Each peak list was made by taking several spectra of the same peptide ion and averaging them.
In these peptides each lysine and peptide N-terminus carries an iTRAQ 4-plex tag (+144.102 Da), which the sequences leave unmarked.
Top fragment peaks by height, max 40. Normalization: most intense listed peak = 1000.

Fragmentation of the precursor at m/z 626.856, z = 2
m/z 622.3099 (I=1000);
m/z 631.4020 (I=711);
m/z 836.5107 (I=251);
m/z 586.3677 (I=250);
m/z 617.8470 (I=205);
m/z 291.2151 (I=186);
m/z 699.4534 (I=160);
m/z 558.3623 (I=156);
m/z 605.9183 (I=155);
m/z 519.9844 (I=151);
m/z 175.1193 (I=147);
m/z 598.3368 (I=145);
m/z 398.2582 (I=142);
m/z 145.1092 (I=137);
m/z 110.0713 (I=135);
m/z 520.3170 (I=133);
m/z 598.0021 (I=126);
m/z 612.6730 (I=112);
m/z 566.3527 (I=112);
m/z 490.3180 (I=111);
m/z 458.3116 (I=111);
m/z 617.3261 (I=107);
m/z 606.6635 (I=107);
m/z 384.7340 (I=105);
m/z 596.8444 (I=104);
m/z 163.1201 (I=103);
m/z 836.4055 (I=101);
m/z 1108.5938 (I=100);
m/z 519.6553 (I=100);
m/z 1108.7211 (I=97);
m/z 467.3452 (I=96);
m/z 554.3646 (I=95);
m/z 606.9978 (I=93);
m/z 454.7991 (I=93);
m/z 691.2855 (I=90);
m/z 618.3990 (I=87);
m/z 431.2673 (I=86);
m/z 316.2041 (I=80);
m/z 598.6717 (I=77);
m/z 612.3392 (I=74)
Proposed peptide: KVDHYFR (confidence 95%)
Mods: only the fixed ones
Chemical formula: C53[13C]6H89N15[15N]2O13
Explained intensity: 39%
Assigned peaks:
110.0713	H immonium
145.1092	cleaved tag
175.1193	y(1)
384.7340	b(4)²⁺
617.8470	p-H2O²⁺
622.3099	y(4)
631.4020	b(3)
836.4055	y(6)

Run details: Sample: Plasmodium falciparum. How were the ions fragmented? By HCD.